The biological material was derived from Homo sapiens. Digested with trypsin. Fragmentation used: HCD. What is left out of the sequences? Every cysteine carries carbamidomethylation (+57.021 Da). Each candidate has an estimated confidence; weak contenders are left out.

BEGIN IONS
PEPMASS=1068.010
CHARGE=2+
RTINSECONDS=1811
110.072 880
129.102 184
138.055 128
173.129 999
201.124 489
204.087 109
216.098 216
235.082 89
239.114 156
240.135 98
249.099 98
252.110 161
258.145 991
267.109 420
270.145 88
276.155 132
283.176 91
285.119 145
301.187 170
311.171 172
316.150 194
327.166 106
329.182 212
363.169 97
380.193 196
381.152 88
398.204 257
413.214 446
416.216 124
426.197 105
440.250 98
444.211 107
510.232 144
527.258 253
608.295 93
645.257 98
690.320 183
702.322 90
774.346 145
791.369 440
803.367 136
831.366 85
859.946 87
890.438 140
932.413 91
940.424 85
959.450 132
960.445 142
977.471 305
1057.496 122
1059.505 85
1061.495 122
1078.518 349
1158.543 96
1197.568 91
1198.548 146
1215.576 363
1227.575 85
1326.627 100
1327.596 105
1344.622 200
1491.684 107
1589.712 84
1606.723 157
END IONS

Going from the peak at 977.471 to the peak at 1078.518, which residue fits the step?
The step is 101.047; threonine (T) has residue mass 101.048 and matches it.

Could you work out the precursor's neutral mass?
Take the m/z, subtract 1.00728, multiply what remains by 2, and you get 2134.005 Da.

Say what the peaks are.
a2 173.13, b3 258.15, imm(H) 110.07, b2 201.12, y3 413.21, y6 791.37, EH internal 267.11, y10 1215.58, y9 1078.52, y8 977.47, b5-H2O 398.20, y4 527.26, GAS internal 216.10, b4 329.18, SID internal 316.15, y1-H2O 129.10, y5 690.32, b4-H2O 311.17, a4 301.19, NH internal 252.11, y13 1606.72, HT internal 239.11, y10-NH3 1198.55, y6-NH3 774.35, y4-NH3 510.23, y8-NH3 960.45, y7 890.44, y2 276.16, b5 416.22, b10 1057.50, y9-NH3 1061.50, y12 1491.68, y11-NH3 1327.60, b13-H2O 1326.63, b3-H2O 240.14, EH-H2O internal 249.10, b11 1158.54, y10 2+ 608.30, y10-H2O 1197.57, NHE internal 381.15, b12-H2O 1227.58

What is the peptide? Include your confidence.
SIGASIDFEHTSVTYNHEK
Confidence in the match: 0.99